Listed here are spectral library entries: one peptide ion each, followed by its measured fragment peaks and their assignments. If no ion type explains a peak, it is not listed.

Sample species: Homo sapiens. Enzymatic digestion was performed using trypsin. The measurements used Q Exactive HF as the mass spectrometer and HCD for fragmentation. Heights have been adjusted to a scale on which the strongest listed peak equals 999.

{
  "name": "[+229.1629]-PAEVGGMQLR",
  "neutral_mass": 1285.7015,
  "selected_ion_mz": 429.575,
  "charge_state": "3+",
  "mz_array": [112.087, 157.097, 158.092, 161.074, 175.119, 189.069, 214.155, 230.170, 242.150, 246.091, 260.106, 271.176, 288.203, 317.128, 327.223, 370.265, 374.150, 398.260, 399.235, 416.262, 499.308, 527.303, 547.302, 598.377, 604.324, 626.371, 644.317, 661.345, 683.393, 740.414, 760.412],
  "intensity_array": [34, 22, 134, 56, 275, 34, 39, 397, 21, 51, 85, 80, 128, 34, 23, 220, 38, 514, 93, 240, 369, 999, 94, 21, 151, 35, 31, 534, 45, 42, 45],
  "assignment": ["immonium R-NH3", "internal VG", "y(1)-NH3", "internal GM-CO", "y(1)", "internal GM", "internal QL-CO", "intact tag", "internal QL", "internal GGM", "internal MQ", "y(2)-NH3", "y(2)", "internal GMQ", "b(1)", "a(2)", "internal GGMQ", "b(2)", "y(3)-NH3", "y(3)", "a(3)", "b(3)", "y(4)", "a(4)", "y(5)", "b(4)", "y(6)-NH3", "y(6)", "b(5)", "b(6)", "y(7)"]
}
Conf.: confident

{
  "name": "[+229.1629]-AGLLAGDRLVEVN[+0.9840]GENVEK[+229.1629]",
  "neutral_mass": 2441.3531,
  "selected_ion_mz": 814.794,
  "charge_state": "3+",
  "mz_array": [230.170, 273.212, 301.207, 358.229, 376.276, 443.318, 471.313, 492.296, 505.318, 540.325, 584.397, 598.372, 604.387, 655.434, 662.893, 712.429, 718.430, 769.941, 808.446, 808.948, 827.482, 862.972, 904.494, 919.995, 966.557, 1019.521, 1079.641, 1118.590, 1324.779, 1538.877],
  "intensity_array": [999, 149, 191, 178, 548, 154, 291, 126, 274, 51, 251, 51, 91, 194, 261, 53, 107, 455, 57, 67, 212, 42, 662, 96, 206, 171, 121, 56, 50, 59],
  "assignment": ["intact tag", "a(1)", "b(1)", "b(2)", "y(1)", "a(3)", "b(3)", "b(8)++", "y(2)", "b(9)-NH3++", "b(4)", "b(10)++", "y(3)", "b(5)", "b(11)++", "b(12)++", "y(4)", "b(13)++", "y(12)++", "y(12)++ iso1", "b(7)", "b(15)++", "y(6)", "b(16)++", "b(8)-NH3", "y(7)", "b(9)-NH3", "y(8)", "b(11)", "b(13)"]
}
Conf.: confident